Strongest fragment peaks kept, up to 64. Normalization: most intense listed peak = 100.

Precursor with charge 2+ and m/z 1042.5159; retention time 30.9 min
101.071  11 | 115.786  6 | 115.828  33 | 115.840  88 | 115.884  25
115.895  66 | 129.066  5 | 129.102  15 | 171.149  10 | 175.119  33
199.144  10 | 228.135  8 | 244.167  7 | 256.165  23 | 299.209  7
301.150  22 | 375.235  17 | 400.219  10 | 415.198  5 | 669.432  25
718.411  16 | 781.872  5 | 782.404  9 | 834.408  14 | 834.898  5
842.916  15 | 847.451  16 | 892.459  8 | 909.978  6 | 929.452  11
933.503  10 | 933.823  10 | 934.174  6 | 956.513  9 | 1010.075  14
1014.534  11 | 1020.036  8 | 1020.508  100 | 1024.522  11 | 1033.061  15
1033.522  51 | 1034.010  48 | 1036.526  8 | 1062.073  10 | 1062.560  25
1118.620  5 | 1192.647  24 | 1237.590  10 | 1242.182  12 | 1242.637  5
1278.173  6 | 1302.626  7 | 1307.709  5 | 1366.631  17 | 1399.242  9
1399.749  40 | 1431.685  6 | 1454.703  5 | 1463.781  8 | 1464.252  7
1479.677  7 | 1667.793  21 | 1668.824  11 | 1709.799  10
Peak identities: 175.119 (y1 +R) | 375.235 (y3 +TV) | 718.411 (y6 +LTE) | 847.451 (y7 +E) | 1302.626 (y10 +YYE) | 1431.685 (y11 +E) | 842.916 (y13^2 +PR) | 892.459 (y14^2 +V) | 301.150 (b3 +TAQ) | 400.219 (b4 +V) | 782.404 (b7 +PRE) | 1237.590 (b10 +YYE) | 1366.631 (b11 +E) | 1709.799 (b14 +LTE) | 1667.793 (y13-NH3) | 834.408 (y13-NH3^2) | 781.872 (b13-H2O^2) | 1033.522 (parent-H2O^2) | 1034.010 (parent-NH3^2) | 101.071 (immonium Q)
Peptide: TAQVPREYYEELTETVR
Estimated confidence: firm
Molecular formula: C91H142N24O32; Monoisotopic mass: 2083.0222 Da; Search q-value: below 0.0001; Stretches of unproven order: T1-Q3, P5-R6, Y8-E10, L12-E14, T15-V16

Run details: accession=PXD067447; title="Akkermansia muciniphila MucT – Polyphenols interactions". Sample organism: Akkermansia muciniphila ATCC BAA-835. Recorded for this sample: strain: MucT (ATCC BAA-835); material: cells; medium: basal medium; treatment: vehicle control; time: 21 h. The digest was prepared with trypsin. Tandem mass spectra were obtained on Orbitrap Exploris 480 by means of HCD fragmentation.